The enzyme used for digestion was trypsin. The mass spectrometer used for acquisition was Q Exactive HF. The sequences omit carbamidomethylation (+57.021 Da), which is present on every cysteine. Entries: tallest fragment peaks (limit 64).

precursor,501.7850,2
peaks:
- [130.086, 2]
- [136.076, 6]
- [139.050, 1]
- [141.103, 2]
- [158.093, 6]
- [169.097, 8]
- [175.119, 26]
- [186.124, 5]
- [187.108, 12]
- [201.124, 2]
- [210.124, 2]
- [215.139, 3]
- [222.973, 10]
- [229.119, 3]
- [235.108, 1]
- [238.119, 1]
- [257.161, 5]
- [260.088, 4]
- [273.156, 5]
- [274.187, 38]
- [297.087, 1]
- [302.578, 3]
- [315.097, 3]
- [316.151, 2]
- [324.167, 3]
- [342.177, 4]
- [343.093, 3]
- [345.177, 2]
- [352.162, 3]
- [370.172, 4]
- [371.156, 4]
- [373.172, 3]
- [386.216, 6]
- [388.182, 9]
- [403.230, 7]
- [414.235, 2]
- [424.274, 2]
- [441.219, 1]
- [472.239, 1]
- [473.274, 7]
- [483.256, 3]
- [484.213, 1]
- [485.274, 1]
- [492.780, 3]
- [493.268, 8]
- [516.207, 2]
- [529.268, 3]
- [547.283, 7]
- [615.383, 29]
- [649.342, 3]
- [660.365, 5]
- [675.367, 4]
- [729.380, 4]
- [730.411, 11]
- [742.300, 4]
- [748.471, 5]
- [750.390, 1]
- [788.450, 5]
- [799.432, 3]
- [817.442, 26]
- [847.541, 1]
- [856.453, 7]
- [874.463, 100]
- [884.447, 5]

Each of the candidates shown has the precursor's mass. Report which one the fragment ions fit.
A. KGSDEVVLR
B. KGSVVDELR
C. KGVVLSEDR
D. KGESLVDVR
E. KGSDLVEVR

Option E, KGSDLVEVR. Matches (b and y ions) = 8 for A, 6 for B, 4 for C, 6 for D and 11 for E.

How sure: 99%
Identified fragments:
| m/z | ion |
|---|---|
| 158.093 | y1-NH3 |
| 169.097 | b2-NH3 |
| 175.119 | y1 |
| 186.124 | b2 |
| 201.124 | internal-DL-CO |
| 229.119 | internal-DL |
| 257.161 | y2-NH3 |
| 260.088 | internal-GSD |
| 273.156 | b3 |
| 274.187 | y2 |
| 316.151 | internal-SDL |
| 370.172 | b4-H2O |
| 371.156 | b4-NH3 |
| 373.172 | internal-GSDL |
| 388.182 | b4 |
| 403.230 | y3 |
| 483.256 | b5-H2O |
| 485.274 | y4-NH3 |
| 492.780 | parent-H2O++ |
| 493.268 | parent-NH3++ |
| 615.383 | y5 |
| 729.380 | b7 |
| 730.411 | y6 |
| 799.432 | y7-H2O |
| 817.442 | y7 |
| 856.453 | y8-H2O |
| 874.463 | y8 |